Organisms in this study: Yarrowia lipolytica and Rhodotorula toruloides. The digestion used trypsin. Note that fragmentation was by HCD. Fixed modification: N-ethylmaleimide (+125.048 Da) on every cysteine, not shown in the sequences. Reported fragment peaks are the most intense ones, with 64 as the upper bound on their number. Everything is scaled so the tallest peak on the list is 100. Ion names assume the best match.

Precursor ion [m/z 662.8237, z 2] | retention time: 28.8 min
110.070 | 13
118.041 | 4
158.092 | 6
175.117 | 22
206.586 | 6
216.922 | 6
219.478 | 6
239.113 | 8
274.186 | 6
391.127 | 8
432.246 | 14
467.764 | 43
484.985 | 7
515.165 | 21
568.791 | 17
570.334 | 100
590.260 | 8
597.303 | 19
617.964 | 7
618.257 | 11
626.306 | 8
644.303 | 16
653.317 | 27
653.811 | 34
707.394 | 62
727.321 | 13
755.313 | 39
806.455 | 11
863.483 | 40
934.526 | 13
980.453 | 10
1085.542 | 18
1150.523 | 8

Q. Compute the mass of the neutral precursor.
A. Evaluating 2 × (m/z − 1.00728) gives 1323.633 Da.

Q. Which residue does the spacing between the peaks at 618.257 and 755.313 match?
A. Gap 137.056: histidine (H), residue mass 137.059.

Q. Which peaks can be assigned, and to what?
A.
* 175.117 = y1
* 274.186 = y2
* 570.334 = y5
* 707.394 = y6
* 806.455 = y7
* 863.483 = y8
* 432.246 = y8^2
* 934.526 = y9
* 467.764 = y9^2
* 568.791 = y11^2
* 597.303 = y12^2
* 391.127 = b4
* 618.257 = b7
* 755.313 = b8
* 1150.523 = b12
* 158.092 = y1-NH3
* 590.260 = a7
* 727.321 = a8
* 653.811 = parent-H2O^2
* 110.070 = imm(H)

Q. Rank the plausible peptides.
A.
  MGSDAGVHPQAVR (0.99)

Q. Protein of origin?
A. BY PROTMAP: gi|472588587|gb|EMS26059.1| AGC/YANK protein kinase [Rhodosporidium toruloides NP11] gi|647396376|emb|CDR38506.1| RHTO0S03e10264g1_1 [Rhodosporidium toruloides] (FGENESH: predicted gene_1.447, A0A0K3CBR7, Rhodotorula toruloides), residues 398 to 410; it is shared, with other genes numbering 1.

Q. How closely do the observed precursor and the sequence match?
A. The theoretical m/z is 662.8250, which gives an error of -1.9 ppm.

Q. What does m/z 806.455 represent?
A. m/z 806.455, ion y7, the last 7 residues (VHPQAVR), charge 1+.

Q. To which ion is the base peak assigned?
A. m/z 570.334 represents y5, namely the last 5 residues (PQAVR), charge 1+.